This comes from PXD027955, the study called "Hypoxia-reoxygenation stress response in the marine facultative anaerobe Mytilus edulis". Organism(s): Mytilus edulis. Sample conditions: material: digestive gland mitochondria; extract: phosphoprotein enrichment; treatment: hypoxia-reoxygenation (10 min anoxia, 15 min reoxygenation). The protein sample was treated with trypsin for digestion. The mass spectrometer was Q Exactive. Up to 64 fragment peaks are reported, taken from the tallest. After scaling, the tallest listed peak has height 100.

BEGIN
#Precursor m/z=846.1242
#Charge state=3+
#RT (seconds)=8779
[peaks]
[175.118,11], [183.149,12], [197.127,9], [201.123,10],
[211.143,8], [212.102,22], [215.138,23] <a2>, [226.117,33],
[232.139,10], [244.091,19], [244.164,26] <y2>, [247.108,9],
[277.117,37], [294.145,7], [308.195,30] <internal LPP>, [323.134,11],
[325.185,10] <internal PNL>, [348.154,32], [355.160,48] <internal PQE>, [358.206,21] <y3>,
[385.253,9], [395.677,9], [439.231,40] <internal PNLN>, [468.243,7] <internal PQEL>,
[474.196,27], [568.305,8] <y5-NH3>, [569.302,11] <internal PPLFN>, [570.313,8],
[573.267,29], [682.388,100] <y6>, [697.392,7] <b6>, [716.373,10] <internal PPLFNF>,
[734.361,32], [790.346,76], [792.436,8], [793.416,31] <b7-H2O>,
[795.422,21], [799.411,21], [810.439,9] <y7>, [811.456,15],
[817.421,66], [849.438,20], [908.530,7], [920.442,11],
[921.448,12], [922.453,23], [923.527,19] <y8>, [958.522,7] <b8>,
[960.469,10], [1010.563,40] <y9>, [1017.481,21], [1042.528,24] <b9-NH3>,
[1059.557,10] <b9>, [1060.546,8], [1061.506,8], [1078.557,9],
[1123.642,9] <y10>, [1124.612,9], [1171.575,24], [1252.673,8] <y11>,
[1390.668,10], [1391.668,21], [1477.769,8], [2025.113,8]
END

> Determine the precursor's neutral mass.
2535.351 Da, obtained as 3 × (m/z − 1.00728).

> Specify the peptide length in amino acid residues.
Residues: 22.

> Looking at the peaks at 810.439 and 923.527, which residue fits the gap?
Gap: 113.088 | Match: leucine or isoleucine (L/I) | Residue mass: 113.084

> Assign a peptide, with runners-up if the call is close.
ELPPLFNFTPQELSIQPNLNPK
Probability: 0.98